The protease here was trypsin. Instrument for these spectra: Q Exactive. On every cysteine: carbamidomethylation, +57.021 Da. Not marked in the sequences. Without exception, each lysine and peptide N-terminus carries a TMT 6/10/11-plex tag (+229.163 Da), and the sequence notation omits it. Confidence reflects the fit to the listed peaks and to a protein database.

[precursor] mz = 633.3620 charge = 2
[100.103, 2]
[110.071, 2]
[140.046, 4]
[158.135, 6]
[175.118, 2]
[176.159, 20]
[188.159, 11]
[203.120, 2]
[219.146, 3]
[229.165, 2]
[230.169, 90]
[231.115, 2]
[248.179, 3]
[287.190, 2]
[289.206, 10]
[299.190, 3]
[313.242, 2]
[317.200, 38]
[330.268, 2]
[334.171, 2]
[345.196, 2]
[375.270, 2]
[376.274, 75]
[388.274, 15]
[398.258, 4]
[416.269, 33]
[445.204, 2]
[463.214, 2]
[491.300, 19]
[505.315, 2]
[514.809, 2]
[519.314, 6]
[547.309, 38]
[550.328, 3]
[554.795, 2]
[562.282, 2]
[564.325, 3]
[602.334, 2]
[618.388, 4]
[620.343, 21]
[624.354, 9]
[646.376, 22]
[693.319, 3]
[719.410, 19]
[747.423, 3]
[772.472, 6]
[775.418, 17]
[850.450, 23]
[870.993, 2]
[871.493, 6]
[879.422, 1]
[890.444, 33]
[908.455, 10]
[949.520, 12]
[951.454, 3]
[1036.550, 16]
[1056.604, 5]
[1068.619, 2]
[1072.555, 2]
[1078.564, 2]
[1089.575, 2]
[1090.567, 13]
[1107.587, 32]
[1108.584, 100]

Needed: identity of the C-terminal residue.
Lysine [K].

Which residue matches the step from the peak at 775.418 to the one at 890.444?
Delta = 115.026; match: aspartate (D) (residue mass 115.027).

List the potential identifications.
1. SVMVEDK	confident

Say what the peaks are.
203.120: internal VM-CO, 230.169: whole tag, 231.115: internal VM, 289.206: a1, 317.200: b1, 376.274: y1, 388.274: a2, 398.258: b2-H2O, 416.269: b2, 491.300: y2, 519.314: a3, 547.309: b3, 602.334: y3-H2O, 620.343: y3, 624.354: precursor-H2O++, 646.376: b4, 719.410: y4, 747.423: a5, 775.418: b5, 850.450: y5, 890.444: b6, 949.520: y6